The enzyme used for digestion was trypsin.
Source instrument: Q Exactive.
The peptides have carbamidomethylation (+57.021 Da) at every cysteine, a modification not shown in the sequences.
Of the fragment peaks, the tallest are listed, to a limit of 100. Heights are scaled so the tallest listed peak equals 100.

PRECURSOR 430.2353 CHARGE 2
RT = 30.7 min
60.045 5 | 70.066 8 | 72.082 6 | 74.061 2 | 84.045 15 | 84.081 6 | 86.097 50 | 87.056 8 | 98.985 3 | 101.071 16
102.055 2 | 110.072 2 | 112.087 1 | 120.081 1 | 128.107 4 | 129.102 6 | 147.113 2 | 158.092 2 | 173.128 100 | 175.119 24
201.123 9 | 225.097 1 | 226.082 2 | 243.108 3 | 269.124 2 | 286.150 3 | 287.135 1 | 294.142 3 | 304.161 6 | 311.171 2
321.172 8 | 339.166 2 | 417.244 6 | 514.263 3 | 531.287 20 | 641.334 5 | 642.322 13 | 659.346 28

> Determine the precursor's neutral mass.
Mass (neutral) 858.456 Da, computed as (m/z − 1.00728) × 2.

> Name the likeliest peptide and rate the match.
* SLQNLER - secure, 99%

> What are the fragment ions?
a1: 60.045
imm. E-H2O: 84.045
imm. L/I: 86.097
imm. N: 87.056
imm. Q: 101.071
imm. E: 102.055
imm. R-NH3: 112.087
y1-NH3: 158.092
a2: 173.128
y1: 175.119
b2: 201.123
int QN: 243.108
y2-H2O: 286.150
y2-NH3: 287.135
y2: 304.161
b3-H2O: 311.171
y5-H2O++: 321.172
y3: 417.244
y4-NH3: 514.263
y4: 531.287
y5-H2O: 641.334
y5-NH3: 642.322
y5: 659.346